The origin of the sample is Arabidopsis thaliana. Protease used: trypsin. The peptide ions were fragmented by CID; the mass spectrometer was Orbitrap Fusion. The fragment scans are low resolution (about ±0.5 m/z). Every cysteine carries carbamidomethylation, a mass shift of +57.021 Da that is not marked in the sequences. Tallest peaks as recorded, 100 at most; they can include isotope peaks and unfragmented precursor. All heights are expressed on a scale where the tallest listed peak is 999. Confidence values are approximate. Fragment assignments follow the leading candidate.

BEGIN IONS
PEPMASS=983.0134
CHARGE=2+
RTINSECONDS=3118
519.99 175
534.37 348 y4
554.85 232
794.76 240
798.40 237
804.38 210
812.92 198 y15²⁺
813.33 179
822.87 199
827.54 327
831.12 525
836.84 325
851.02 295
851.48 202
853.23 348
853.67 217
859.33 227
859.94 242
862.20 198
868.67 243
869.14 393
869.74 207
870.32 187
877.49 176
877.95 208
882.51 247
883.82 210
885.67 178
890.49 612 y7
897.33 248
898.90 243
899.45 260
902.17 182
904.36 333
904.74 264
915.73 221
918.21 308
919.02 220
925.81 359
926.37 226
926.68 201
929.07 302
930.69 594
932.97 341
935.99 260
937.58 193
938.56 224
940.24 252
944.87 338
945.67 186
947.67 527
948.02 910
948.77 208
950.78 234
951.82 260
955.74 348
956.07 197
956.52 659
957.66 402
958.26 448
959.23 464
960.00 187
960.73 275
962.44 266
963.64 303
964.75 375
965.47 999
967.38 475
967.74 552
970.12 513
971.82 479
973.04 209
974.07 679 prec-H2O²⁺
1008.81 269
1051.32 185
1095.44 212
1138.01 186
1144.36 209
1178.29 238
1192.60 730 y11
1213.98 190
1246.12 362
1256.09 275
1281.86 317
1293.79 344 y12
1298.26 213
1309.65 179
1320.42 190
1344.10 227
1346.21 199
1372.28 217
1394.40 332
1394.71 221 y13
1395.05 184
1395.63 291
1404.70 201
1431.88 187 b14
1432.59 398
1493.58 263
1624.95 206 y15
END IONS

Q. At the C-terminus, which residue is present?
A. Arginine, written R.

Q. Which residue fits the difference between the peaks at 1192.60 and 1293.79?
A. Peak-to-peak difference 101.19; matches threonine (T), residue mass 101.05.

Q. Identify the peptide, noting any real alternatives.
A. IQVMVTTGGTSLKDDIMR (very high)

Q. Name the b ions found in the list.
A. b14.

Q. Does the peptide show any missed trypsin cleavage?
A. 1 missed: after K13.